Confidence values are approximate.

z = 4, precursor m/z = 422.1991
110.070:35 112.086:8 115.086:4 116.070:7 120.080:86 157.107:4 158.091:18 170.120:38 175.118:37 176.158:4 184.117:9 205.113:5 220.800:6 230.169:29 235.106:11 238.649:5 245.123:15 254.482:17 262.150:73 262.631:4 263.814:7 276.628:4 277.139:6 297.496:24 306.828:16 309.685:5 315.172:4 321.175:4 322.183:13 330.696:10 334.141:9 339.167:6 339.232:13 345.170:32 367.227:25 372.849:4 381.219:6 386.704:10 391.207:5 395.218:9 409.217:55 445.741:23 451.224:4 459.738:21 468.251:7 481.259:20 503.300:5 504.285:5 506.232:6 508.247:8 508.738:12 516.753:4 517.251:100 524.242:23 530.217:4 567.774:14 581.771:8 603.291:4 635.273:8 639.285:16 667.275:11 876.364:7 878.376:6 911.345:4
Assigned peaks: 175.118 y1+; 262.150 y2+; 409.217 y3+; 205.113 y3++; 524.242 y4+; 367.227 b1+; 184.117 b1++; 504.285 b2+; 330.696 b3++; 220.800 b3+++; 395.218 b4++; 263.814 b4+++; 459.738 b5++; 306.828 b5+++; 517.251 b6++; 345.170 b6+++; 581.771 b7++; 639.285 b8++; 157.107 y1-H2O+; 158.091 y1-NH3+; 245.123 y2-NH3+; 391.207 y3-H2O+; 506.232 y4-H2O+; 635.273 y5-H2O+; 322.183 b3-NH3++; 386.704 b4-NH3++; 451.224 b5-NH3++; 508.247 b6-H2O++; 508.738 b6-NH3++; 339.232 a1+; 235.106 FS internal; 530.217 REED internal; 110.070 Imm-H; 112.086 Imm-R-NH3; 120.080 Imm-F; 230.169 cleaved tag
Matches:
1. [TMT6plex]-HHREEDEDFSR, probability 0.99
Calculated monoisotopic mass: 1684.7757 Da
Precursor error: -4.9 ppm
Share of listed intensity explained: 74%
Cleavages seen: 10 of 10
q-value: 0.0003

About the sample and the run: They suggest casein labelled with tandem mass tags (TMT) and measured in four runs, possibly as a method or standard test. Proteolytic enzyme: trypsin. Precursors were fragmented using HCD.